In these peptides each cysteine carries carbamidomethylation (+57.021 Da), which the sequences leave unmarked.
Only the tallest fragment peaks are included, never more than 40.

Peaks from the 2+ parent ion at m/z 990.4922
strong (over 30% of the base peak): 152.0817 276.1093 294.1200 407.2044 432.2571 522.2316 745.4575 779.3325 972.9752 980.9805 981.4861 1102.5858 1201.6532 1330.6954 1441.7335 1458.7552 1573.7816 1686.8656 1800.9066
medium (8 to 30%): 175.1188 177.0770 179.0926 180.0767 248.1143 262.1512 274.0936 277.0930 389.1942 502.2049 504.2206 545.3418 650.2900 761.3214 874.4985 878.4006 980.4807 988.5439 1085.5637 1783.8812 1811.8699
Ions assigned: 175.12 (y1); 262.15 (y2); 432.26 (y4); 545.34 (y5); 745.46 (y7); 874.50 (y8); 988.54 (y9); 1102.59 (y10); 1201.65 (y11); 1330.70 (y12); 1458.76 (y13); 1573.78 (y14); 1686.87 (y15); 1800.91 (y16); 180.08 (b1); 294.12 (b2); 407.20 (b3); 522.23 (b4); 650.29 (b5); 779.33 (b6); 878.40 (b7); 1085.56 (y10-NH3); 1441.73 (y13-NH3); 1783.88 (y16-NH3); 276.11 (b2-H2O); 277.09 (b2-NH3); 389.19 (b3-H2O); 504.22 (b4-H2O); 761.32 (b6-H2O); 152.08 (a1); 981.49 (precursor-H2O 2+)
Leading candidate: (ac)-HNLDQEVNNESLIGLSR (strong)
Modified residues: acetylation on the N-terminus
Error: -0.5 ppm
Matched intensity: 87%
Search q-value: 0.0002
Neutral mass: 1978.970 Da

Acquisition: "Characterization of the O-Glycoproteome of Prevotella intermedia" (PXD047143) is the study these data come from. Material from Prevotella intermedia ATCC 25611 = DSM 20706 was analysed. Sample details: strain: ATCC 25611. Protease used: trypsin. The instrument used was Orbitrap Fusion Lumos.